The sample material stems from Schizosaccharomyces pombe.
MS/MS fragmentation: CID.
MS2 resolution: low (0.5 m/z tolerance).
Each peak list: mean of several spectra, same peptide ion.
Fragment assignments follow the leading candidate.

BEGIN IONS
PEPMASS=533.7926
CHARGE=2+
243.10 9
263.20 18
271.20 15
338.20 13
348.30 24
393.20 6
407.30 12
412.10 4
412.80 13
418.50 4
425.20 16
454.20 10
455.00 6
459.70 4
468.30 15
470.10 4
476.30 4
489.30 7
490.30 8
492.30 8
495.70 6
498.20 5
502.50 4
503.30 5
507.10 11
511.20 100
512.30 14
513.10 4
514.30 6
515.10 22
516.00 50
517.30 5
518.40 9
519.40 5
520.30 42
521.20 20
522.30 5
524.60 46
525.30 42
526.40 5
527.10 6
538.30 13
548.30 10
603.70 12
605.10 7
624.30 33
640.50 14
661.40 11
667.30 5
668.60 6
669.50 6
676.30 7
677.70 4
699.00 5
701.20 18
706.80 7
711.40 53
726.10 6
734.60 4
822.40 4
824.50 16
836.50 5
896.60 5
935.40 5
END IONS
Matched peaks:
348.30: y4
511.20: y5 +Y
624.30: y6 +I
711.40: y7 +S
824.50: y8 +L
412.80: y8^2+
243.10: b2 +EL
338.20: b3-H2O
425.20: b4-H2O
538.30: b5-H2O
524.60: prec-H2O^2+
512.30: y5 iso1
Call: ELLSIYGSGK, 99%
Bonds covered: 5 of 9 | Source protein: Uncharacterized protein P8A3.02c (SPAP8A3.02c, Q9UT12) | Protein's organism: Schizosaccharomyces pombe | Order not shown by the fragments: E1-L2, G7-K10